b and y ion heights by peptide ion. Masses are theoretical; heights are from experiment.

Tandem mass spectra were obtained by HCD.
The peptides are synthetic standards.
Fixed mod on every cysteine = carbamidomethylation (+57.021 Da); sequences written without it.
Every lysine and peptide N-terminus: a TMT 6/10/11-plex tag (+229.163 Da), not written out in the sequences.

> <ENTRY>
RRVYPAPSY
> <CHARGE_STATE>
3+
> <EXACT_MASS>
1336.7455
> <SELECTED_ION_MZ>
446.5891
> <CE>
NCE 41
mass/charge & INTENSITY & ion \\
182.081 & 33 & y1 \\
269.113 & 6 & y2 \\
271.690 & 16 & b2++ \\
321.224 & 8 & b3++ \\
366.166 & 3 & y3 \\
402.756 & 26 & b4++ \\
451.282 & 100 & b5++ \\
486.801 & 52 & b6++ \\
535.327 & 6 & b7++ \\
542.372 & 3 & b2 \\
641.441 & 3 & b3 \\
804.504 & 3 & b4 \\
901.557 & 10 & b5 \\
972.594 & 3 & b6 \\

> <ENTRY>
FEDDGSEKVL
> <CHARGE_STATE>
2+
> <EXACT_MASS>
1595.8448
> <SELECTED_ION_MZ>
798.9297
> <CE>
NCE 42
mass/charge & INTENSITY & ion \\
231.170 & 17 & y2 \\
377.239 & 56 & b1 \\
506.281 & 39 & b2 \\
588.428 & 37 & y3 \\
621.308 & 82 & b3 \\
683.848 & 38 & b8++ \\
717.471 & 10 & y4 \\
733.382 & 11 & b9++ \\
736.335 & 100 & b4 \\
793.357 & 23 & b5 \\
804.503 & 9 & y5 \\
861.524 & 48 & y6 \\
880.389 & 26 & b6 \\
976.551 & 18 & y7 \\
1009.431 & 35 & b7 \\
1091.578 & 12 & y8 \\
1220.621 & 9 & y9 \\

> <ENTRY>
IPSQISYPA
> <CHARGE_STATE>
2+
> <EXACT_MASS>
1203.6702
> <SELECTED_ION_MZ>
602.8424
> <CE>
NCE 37
mass/charge & INTENSITY & ion \\
187.108 & 100 & y2 \\
343.254 & 43 & b1 \\
350.171 & 5 & y3 \\
440.307 & 2 & b2 \\
527.339 & 9 & b3 \\
655.398 & 39 & b4 \\
768.482 & 11 & b5 \\
855.514 & 24 & b6 \\
1018.577 & 4 & b7 \\

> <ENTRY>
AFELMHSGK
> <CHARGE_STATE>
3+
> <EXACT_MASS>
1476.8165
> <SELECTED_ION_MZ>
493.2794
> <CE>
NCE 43
mass/charge & INTENSITY & ion \\
301.207 & 21 & b1 \\
329.198 & 6 & y4++ \\
376.276 & 9 & y1 \\
433.297 & 30 & y2 \\
448.276 & 26 & b2 \\
520.329 & 60 & y3 \\
577.318 & 100 & b3 \\
657.388 & 9 & y4 \\
690.402 & 39 & b4 \\
788.429 & 2 & y5 \\
821.443 & 8 & b5 \\

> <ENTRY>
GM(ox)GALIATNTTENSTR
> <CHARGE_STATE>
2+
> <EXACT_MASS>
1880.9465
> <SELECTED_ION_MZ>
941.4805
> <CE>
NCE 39
mass/charge & INTENSITY & ion \\
175.119 & 100 & y1 \\
276.167 & 17 & y2 \\
287.192 & 53 & b1 \\
363.199 & 16 & y3 \\
477.242 & 57 & y4 \\
491.249 & 6 & b3 \\
562.286 & 16 & b4 \\
606.284 & 19 & y5 \\
675.370 & 24 & b5 \\
707.332 & 22 & y6 \\
788.454 & 12 & b6 \\
808.380 & 8 & y7 \\
859.491 & 5 & b7 \\
922.422 & 30 & y8 \\
1023.470 & 18 & y9 \\
1094.507 & 34 & y10 \\
1207.591 & 22 & y11 \\
1320.675 & 12 & y12 \\
1391.713 & 11 & y13 \\
1405.719 & 6 & b12 \\
1448.734 & 31 & y14 \\

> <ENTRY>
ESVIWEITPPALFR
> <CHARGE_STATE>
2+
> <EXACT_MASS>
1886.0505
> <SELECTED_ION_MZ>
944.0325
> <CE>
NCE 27
mass/charge & INTENSITY & ion \\
175.119 & 23 & y1 \\
322.187 & 6 & y2 \\
359.213 & 44 & b1 \\
435.271 & 4 & y3 \\
446.245 & 25 & b2 \\
545.313 & 73 & b3 \\
603.361 & 7 & y5 \\
658.397 & 100 & b4 \\
700.414 & 97 & y6 \\
801.462 & 47 & y7 \\
844.477 & 42 & b5 \\
914.546 & 44 & y8 \\
973.519 & 49 & b6 \\
1043.588 & 38 & y9 \\
1086.603 & 33 & b7 \\
1187.651 & 58 & b8 \\
1229.668 & 49 & y10 \\
1342.752 & 22 & y11 \\
1528.852 & 13 & y13 \\

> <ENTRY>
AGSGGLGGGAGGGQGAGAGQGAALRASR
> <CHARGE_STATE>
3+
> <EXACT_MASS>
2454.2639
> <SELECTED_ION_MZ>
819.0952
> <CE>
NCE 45
mass/charge & INTENSITY & ion \\
175.119 & 51 & y1 \\
245.148 & 2 & y4++ \\
262.151 & 15 & y2 \\
301.207 & 32 & b1 \\
301.690 & 2 & y5++ \\
333.188 & 33 & y3 \\
337.209 & 4 & y6++ \\
358.229 & 19 & b2 \\
372.727 & 3 & y7++ \\
401.238 & 5 & y8++ \\
445.261 & 19 & b3 \\
465.267 & 3 & y9++ \\
489.289 & 4 & y4 \\
493.778 & 6 & y10++ \\
502.282 & 23 & b4 \\
529.297 & 5 & y11++ \\
557.807 & 6 & y12++ \\
559.304 & 100 & b5 \\
593.326 & 4 & y13++ \\
602.373 & 2 & y5 \\
621.837 & 7 & y14++ \\
672.388 & 51 & b6 \\
685.866 & 2 & y15++ \\
714.377 & 3 & y16++ \\
729.409 & 36 & b7 \\
742.887 & 3 & y17++ \\
744.448 & 2 & y7 \\
771.398 & 5 & y18++ \\
786.431 & 37 & b8 \\
801.469 & 6 & y8 \\
806.917 & 2 & y19++ \\
835.427 & 3 & y20++ \\
843.452 & 66 & b9 \\
863.938 & 3 & y21++ \\
892.449 & 7 & y22++ \\
914.489 & 32 & b10 \\
929.528 & 1 & y9 \\
948.991 & 2 & y23++ \\
971.511 & 22 & b11 \\
977.502 & 2 & y24++ \\
986.549 & 5 & y10 \\
1006.012 & 3 & y25++ \\
1028.532 & 16 & b12 \\
1049.528 & 3 & y26++ \\
1057.586 & 7 & y11 \\
1078.039 & 4 & y27++ \\
1085.554 & 18 & b13 \\
1097.567 & 32 & b26++ \\
1114.608 & 6 & y12 \\
1141.083 & 5 & b27++ \\
1185.645 & 5 & y13 \\
1213.612 & 4 & b14 \\
1242.666 & 4 & y14 \\
1270.634 & 3 & b15 \\
1341.671 & 1 & b16 \\
1541.789 & 1 & y18 \\

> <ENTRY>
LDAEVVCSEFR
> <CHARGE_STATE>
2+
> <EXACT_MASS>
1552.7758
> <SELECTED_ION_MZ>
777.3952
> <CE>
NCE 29
mass/charge & INTENSITY & ion \\
175.119 & 30 & y1 \\
322.187 & 88 & y2 \\
343.254 & 33 & b1 \\
451.230 & 4 & y3 \\
458.281 & 100 & b2 \\
529.318 & 14 & b3 \\
538.262 & 7 & y4 \\
658.361 & 39 & b4 \\
698.293 & 10 & y5 \\
757.429 & 51 & b5 \\
797.361 & 15 & y6 \\
856.498 & 40 & b6 \\
896.429 & 22 & y7 \\
1016.528 & 13 & b7 \\
1025.472 & 12 & y8 \\
1096.509 & 55 & y9 \\
1103.560 & 5 & b8 \\
1211.536 & 32 & y10 \\
1232.603 & 32 & b9 \\
1379.671 & 7 & b10 \\